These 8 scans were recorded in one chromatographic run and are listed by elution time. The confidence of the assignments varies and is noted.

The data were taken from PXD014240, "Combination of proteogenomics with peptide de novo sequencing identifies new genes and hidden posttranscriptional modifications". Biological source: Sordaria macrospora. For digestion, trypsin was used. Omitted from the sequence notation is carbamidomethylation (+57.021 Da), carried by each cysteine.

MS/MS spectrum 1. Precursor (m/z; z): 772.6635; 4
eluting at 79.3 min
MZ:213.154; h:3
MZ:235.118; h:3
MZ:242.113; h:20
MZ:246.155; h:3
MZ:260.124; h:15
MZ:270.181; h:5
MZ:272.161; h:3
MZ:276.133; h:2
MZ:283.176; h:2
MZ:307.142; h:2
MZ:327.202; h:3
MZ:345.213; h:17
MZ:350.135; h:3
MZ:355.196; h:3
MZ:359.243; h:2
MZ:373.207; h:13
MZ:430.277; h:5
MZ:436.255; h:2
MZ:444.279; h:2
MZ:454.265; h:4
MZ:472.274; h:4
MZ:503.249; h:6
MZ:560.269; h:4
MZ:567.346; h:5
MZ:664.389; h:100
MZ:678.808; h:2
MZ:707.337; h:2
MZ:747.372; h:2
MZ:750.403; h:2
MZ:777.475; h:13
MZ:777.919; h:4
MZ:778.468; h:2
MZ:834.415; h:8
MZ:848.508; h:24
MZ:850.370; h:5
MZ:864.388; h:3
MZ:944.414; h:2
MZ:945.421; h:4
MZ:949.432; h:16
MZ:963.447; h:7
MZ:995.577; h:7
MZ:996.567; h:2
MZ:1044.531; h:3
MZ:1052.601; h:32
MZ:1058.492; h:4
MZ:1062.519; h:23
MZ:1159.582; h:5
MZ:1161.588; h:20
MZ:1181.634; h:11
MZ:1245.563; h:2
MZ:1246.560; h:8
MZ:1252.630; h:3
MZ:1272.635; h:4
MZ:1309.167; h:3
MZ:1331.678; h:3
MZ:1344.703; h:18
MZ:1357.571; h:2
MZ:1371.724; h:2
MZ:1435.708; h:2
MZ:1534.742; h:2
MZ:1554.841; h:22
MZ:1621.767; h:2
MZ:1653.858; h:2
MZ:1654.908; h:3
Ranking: unknown
Measured neutral mass: 3086.625 Da

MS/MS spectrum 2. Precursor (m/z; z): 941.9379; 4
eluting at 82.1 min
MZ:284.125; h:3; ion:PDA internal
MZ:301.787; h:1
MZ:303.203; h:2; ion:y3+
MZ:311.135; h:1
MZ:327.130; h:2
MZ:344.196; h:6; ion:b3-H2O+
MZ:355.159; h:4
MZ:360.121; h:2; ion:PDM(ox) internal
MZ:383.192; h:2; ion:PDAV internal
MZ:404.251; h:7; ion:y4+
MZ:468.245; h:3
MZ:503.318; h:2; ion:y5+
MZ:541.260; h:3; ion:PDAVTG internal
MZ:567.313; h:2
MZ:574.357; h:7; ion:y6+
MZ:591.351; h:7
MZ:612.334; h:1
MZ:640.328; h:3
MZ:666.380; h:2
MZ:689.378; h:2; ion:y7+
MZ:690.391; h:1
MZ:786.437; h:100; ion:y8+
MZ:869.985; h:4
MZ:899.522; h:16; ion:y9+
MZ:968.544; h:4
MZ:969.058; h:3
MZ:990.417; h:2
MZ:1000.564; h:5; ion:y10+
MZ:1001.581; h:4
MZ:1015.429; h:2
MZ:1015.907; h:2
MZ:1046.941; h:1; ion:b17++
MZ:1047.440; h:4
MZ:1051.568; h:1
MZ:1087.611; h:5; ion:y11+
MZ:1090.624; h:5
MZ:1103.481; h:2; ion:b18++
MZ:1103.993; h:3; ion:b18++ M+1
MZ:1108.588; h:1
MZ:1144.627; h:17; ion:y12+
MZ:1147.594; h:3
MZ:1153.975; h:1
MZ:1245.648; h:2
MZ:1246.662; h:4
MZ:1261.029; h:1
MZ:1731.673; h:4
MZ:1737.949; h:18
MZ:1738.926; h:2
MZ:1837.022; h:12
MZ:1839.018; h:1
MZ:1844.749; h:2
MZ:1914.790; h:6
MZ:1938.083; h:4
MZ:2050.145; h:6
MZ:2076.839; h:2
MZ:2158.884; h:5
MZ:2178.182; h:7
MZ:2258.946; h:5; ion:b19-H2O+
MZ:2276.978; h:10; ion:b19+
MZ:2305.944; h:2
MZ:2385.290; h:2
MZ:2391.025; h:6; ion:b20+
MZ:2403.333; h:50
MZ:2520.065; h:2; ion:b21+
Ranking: {"ITFPDM(ox)WTN(deam)TCCSHPLNLANETGSTLPDAVTGVK": "40%", "ITFPDM(ox)WTNTCCSHPLN(deam)LANETGSTLPDAVTGVK": "30%", "ITFPDMW(ox)TN(deam)TCCSHPLNLANETGSTLPDAVTGVK": "10%", "something else": "20%"}
Localization is not certain.
Measured neutral mass: 3763.722 Da

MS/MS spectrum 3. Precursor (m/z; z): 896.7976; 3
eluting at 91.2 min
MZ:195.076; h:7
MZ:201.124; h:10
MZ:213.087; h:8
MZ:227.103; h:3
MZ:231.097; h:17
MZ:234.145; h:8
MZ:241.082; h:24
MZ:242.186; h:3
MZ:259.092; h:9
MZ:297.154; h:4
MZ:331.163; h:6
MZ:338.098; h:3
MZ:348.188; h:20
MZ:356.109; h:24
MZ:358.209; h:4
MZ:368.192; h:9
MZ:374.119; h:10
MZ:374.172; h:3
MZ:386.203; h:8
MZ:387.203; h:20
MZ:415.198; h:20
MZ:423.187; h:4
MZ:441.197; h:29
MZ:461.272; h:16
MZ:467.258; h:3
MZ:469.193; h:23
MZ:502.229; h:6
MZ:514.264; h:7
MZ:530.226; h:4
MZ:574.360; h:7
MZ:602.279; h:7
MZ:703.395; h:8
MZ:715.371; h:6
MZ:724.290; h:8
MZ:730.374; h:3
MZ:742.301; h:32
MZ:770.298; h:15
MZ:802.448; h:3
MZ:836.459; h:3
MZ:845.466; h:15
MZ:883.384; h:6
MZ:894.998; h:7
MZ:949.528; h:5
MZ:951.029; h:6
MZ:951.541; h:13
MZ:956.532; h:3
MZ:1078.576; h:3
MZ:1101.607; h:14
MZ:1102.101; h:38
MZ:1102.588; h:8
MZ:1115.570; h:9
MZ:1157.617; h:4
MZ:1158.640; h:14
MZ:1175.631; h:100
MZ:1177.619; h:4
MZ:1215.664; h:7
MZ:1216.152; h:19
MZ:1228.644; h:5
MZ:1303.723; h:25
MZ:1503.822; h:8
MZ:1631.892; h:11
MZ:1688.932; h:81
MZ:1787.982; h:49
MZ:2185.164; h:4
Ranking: unidentified
Measured neutral mass: 2687.371 Da

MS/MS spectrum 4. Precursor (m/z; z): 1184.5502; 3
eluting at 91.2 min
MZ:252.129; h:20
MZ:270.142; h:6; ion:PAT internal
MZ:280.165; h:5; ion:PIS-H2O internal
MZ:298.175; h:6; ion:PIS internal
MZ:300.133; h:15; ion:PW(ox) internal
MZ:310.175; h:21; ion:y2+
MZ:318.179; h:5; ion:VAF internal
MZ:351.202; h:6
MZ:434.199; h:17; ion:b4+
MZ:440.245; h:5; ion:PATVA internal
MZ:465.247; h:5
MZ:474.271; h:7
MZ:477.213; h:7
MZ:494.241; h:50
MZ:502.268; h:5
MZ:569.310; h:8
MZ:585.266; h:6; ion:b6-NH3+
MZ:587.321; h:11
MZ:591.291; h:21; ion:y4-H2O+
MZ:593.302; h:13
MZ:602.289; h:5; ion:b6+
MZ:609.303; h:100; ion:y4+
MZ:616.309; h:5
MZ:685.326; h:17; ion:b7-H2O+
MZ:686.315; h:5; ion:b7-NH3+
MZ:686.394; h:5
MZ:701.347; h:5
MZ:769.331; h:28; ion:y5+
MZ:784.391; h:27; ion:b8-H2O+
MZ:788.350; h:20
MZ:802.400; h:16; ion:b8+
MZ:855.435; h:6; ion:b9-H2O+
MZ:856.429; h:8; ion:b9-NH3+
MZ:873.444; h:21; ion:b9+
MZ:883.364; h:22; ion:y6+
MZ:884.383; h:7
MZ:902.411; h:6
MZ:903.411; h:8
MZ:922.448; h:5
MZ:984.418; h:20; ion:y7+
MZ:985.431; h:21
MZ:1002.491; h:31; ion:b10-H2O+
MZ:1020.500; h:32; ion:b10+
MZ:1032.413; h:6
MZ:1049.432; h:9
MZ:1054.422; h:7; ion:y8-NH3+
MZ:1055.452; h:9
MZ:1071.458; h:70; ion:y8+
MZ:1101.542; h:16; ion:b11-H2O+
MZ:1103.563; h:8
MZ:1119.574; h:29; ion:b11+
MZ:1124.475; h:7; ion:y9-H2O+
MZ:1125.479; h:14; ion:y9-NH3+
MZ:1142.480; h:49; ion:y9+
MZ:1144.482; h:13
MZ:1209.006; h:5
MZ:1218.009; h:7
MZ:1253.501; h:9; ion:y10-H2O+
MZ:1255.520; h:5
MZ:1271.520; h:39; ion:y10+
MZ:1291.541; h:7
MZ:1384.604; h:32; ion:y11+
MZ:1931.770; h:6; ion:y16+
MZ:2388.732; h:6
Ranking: {"VGYNPATVAFVPISGFNGDNM(ox)LEASTNCPW(ox)YK": "70%", "something else": "30%"}
Measured neutral mass: 3550.629 Da

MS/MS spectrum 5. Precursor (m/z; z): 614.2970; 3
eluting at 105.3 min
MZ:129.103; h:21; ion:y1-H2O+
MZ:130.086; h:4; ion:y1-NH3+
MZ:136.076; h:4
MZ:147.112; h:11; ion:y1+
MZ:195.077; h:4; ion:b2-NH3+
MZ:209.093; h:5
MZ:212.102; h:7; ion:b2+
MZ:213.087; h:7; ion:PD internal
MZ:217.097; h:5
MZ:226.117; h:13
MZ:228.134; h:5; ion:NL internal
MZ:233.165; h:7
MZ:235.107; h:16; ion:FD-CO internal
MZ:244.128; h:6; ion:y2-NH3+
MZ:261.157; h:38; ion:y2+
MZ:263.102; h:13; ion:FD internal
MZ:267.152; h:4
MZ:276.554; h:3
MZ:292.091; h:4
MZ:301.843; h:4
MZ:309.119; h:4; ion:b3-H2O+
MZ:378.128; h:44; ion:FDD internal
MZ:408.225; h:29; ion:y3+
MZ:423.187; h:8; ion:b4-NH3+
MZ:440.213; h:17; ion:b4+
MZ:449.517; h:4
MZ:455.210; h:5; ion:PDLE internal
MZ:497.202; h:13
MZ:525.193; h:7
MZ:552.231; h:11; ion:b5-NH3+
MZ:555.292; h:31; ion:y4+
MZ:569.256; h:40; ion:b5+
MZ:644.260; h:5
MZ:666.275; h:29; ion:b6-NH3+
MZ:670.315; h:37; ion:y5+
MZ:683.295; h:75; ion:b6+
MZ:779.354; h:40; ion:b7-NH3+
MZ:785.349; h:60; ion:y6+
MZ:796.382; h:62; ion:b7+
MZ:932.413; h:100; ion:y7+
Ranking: {"NPDLENLLFDDFFNK": "99%"}
PTMs: none
Protein's organism: Sordaria macrospora
Measured neutral mass: 1839.869 Da
Specificity: one end was not made by the enzyme

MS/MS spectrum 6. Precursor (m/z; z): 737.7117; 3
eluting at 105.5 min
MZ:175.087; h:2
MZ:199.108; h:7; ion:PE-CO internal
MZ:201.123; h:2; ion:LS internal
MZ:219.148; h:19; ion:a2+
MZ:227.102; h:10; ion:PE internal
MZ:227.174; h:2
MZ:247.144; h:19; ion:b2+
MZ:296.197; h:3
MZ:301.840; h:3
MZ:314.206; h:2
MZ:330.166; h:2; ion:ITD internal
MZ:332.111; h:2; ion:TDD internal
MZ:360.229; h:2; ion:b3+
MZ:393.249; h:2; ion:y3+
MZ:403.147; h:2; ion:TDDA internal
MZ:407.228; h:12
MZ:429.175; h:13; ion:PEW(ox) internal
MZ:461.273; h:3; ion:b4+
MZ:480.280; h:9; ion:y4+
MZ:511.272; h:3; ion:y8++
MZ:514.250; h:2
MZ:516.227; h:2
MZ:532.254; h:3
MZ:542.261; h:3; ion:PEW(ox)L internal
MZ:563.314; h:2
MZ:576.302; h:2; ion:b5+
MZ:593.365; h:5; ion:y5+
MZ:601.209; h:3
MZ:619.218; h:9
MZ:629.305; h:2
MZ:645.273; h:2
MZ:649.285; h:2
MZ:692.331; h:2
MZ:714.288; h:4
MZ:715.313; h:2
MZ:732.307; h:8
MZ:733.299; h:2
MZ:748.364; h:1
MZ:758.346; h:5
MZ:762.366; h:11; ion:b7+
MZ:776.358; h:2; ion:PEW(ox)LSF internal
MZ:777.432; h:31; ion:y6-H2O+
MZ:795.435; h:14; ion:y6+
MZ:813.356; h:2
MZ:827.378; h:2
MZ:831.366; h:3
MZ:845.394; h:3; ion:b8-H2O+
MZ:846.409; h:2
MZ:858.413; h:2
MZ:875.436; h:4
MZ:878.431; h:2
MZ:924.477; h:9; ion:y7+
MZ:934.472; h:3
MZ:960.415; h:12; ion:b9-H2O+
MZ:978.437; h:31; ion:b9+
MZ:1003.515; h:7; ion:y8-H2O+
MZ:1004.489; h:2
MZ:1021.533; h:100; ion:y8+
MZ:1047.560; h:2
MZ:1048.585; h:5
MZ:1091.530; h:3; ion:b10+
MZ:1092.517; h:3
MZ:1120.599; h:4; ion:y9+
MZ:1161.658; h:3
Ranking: {"VFITDDATDLVPEW(ox)LSFVK": "90%"}
PTMs: oxidation on W14
Protein's organism: Sordaria macrospora
Measured neutral mass: 2210.113 Da

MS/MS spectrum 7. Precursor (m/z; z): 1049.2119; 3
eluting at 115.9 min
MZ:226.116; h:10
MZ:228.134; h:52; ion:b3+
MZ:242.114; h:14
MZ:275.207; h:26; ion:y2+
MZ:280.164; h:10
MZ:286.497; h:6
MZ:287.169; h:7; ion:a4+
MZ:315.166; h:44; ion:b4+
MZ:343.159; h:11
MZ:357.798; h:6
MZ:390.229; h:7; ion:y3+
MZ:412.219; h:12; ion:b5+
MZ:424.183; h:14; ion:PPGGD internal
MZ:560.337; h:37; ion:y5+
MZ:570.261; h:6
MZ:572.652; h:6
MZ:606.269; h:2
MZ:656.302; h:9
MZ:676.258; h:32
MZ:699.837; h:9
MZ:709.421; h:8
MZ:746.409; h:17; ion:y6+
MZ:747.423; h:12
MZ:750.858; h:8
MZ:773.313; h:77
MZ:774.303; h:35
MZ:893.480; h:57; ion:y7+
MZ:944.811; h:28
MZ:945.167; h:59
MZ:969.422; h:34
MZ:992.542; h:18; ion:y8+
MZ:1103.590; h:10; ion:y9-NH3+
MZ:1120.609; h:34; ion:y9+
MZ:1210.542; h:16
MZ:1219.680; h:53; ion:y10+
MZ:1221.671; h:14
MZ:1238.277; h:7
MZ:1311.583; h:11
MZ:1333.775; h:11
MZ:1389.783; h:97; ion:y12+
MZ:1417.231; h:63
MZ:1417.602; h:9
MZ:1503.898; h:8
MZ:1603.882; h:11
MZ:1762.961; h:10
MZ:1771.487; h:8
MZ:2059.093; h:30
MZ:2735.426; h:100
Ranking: {"GAVSPPGGDFSDPVTSATLGIVQVFWGLDKK": "90%"}
PTMs: none
Protein's organism: Sordaria macrospora
Measured neutral mass: 3144.614 Da
Specificity: one end was not made by the enzyme

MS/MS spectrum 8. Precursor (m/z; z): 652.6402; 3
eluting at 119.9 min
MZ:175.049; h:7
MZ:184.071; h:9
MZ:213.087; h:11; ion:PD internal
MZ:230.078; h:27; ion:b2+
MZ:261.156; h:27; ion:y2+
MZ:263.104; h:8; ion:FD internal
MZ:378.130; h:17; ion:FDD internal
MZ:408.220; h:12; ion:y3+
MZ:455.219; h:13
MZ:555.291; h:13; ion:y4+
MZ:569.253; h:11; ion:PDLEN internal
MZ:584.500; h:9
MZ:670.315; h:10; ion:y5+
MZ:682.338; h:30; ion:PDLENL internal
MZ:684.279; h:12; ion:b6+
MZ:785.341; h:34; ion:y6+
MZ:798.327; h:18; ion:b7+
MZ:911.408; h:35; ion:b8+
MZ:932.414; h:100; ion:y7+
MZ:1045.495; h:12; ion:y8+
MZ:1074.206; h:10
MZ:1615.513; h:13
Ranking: {"N(deam)NPDLENLLFDDFFNK": "75%", "NN(deam)PDLENLLFDDFFNK": "25%"}
Localization is not certain.
Protein's organism: Sordaria macrospora
Measured neutral mass: 1954.899 Da